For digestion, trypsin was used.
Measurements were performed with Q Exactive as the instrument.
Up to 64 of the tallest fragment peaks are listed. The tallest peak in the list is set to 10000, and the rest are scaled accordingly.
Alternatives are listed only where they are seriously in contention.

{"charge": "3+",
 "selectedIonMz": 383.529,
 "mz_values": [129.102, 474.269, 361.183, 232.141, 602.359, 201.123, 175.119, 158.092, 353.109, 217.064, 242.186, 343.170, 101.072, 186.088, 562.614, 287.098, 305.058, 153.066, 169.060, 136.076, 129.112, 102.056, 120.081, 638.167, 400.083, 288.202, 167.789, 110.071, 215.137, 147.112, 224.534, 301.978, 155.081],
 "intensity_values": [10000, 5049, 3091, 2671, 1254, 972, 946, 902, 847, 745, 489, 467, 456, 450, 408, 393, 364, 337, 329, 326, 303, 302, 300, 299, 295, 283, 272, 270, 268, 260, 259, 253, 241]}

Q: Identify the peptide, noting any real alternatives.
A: M[Oxidation]NGDIKIEGR (very strong, 99%)

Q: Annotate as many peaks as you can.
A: y1 175.119; y2 232.141; y3 361.183; y4 474.269; y5 602.359; y1-NH3 158.092; y3-H2O 343.170; int. IK 242.186; int. NGD 287.098; imm. E 102.056; imm. R 129.112

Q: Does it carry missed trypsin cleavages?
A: 1 found, after K6.

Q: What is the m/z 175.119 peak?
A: The peak at m/z 175.119 is the ion y1, which here means the last residue (R), charge 1+.